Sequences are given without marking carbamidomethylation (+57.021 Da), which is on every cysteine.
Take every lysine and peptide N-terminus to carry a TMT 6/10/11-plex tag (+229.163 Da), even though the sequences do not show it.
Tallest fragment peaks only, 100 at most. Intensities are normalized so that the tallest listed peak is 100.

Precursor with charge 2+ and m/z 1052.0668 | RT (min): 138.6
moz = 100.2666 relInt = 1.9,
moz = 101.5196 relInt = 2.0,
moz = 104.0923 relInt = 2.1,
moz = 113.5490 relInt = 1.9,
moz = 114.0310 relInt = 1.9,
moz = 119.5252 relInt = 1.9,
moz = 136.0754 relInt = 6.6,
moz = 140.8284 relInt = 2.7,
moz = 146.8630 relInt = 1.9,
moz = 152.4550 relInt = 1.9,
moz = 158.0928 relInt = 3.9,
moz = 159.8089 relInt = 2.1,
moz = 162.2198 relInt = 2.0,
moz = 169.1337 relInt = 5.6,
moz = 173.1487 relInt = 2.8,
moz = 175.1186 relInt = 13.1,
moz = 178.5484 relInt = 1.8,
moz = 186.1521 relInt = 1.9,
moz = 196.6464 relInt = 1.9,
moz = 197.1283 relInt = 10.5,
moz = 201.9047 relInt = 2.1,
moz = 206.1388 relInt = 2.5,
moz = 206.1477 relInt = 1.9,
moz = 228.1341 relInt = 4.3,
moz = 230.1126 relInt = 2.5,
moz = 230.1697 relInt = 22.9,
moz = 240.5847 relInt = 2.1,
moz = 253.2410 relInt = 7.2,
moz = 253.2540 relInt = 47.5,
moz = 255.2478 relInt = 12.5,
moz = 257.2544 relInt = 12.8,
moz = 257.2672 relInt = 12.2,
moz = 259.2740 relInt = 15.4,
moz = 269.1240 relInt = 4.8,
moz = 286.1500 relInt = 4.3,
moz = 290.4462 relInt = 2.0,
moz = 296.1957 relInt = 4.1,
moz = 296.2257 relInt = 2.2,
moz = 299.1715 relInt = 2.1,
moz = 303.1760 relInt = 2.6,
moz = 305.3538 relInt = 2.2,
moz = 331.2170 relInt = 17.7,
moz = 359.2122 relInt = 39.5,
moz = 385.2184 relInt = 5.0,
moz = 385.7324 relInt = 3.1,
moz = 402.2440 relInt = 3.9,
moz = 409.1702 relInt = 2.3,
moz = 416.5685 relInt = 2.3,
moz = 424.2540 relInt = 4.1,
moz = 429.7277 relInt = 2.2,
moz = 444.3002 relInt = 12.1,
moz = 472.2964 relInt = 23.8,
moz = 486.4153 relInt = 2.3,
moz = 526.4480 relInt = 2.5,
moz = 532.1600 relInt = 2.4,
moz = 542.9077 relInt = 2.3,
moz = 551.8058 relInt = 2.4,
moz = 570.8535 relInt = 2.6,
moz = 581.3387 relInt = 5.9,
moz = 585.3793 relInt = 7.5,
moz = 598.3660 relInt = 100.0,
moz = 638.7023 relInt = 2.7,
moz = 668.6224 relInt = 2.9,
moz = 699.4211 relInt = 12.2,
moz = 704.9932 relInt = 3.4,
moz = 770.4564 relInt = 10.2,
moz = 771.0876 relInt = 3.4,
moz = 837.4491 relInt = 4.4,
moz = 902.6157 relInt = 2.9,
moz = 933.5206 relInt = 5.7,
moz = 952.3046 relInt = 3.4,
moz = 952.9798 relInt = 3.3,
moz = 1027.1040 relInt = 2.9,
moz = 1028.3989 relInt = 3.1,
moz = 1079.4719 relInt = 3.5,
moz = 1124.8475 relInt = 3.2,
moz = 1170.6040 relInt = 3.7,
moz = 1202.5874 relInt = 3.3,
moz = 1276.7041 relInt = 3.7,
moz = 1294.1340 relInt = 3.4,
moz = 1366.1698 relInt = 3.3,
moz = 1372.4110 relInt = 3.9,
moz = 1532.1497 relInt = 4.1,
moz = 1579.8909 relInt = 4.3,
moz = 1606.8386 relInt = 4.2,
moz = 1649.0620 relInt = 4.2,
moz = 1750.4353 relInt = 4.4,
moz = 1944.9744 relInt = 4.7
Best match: EIINAYTELNDPVVQR (prob. 99%)
Mods: only the fixed ones
Chemical formula: C90[13C]4H152N23[15N]O30
Share of listed intensity explained: 56%
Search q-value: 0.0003
Protein: Lysyl-tRNA synthetase, class II (MGAL_10B014535, A0A8B6DHK3)
Protein's organism: Mytilus galloprovincialis
Observed mass: 2102.119 Da
Stretches of unproven order: T7-L9, N10-D11, P12-V13
Annotated peaks: 598.3660 y5, 359.2122 b1, 472.2964 b2, 230.1697 intact tag, 331.2170 a1, 175.1186 y1, 699.4211 b4, 444.3002 a2, 197.1283 int. PV, 770.4564 b5, 585.3793 b3, 136.0754 Y immonium, 581.3387 y5-NH3, 933.5206 b6, 169.1337 int. PV-CO, 385.2184 y3-NH3, 228.1341 int. IN, 286.1500 y2-NH3, 296.1957 int. PVV, 424.2540 int. PVVQ, 158.0928 y1-NH3, 402.2440 y3, 1170.6040 y10, 1276.7041 b9, 303.1760 y2, 299.1715 int. INA

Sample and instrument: The sample comes from Mytilus galloprovincialis. Proteolysis: trypsin. MS instrument: LTQ Orbitrap Elite.